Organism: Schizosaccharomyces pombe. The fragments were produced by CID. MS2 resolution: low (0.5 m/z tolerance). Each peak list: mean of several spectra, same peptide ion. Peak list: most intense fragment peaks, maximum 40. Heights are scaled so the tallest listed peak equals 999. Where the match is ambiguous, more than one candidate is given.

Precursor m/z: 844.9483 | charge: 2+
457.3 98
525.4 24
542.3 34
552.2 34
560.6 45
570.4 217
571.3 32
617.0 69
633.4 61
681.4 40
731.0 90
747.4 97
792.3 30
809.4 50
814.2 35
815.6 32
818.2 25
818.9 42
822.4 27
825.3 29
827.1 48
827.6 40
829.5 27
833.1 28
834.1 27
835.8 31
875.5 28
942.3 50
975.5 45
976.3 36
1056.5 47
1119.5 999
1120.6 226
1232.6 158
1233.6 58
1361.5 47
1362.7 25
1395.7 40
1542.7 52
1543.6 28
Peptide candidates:
- DIVELPFQNPELFK - 99%
Calculated monoisotopic mass: 1687.8821 Da; Matched intensity: 80%; Order taken from the database: D1-I2, P6-F7, P10-L12
Peak labels:
  457.3 b4
  542.3 a5
  552.2 b5-H2O
  570.4 b5
  571.3 b5 M+1
  617.0 y10²⁺
  633.4 y5
  681.4 y11²⁺
  731.0 y12²⁺
  747.4 y6
  814.2 b7
  835.8 parent-H2O²⁺
  875.5 y7
  942.3 b8
  1056.5 b9
  1119.5 y9
  1120.6 y9 M+1
  1232.6 y10
  1233.6 y10 M+1
  1395.7 b12
  1542.7 b13
  1543.6 b13 M+1